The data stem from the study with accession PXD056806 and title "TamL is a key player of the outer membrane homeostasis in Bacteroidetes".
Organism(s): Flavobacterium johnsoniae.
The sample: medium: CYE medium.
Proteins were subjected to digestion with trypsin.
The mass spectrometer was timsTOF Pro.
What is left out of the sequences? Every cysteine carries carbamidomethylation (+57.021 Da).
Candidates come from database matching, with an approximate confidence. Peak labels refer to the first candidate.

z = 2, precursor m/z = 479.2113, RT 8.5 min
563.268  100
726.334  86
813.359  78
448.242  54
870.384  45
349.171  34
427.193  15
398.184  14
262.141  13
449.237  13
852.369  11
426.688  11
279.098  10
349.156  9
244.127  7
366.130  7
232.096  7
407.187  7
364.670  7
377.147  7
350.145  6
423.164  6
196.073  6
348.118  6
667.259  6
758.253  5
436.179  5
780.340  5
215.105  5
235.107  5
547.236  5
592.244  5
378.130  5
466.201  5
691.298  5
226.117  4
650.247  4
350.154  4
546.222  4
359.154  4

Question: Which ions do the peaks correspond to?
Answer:
- y(5), 563.268
- y(6), 726.334
- y(7), 813.359
- y(4), 448.242
- y(8), 870.384
- y(3), 349.171
- y(7)-H2O^2+, 398.184
- y(2), 262.141
- y(8)-H2O, 852.369
- y(8)-H2O^2+, 426.688
- internal YD, 279.098
- y(2)-H2O, 244.127
- internal SYD, 366.130
- b(3), 232.096
- y(7)^2+, 407.187
- b(4)-H2O, 377.147
- internal SYD-H2O, 348.118
- internal DV, 215.105

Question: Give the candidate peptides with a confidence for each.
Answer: SGSYDVSDK (confidence 99%)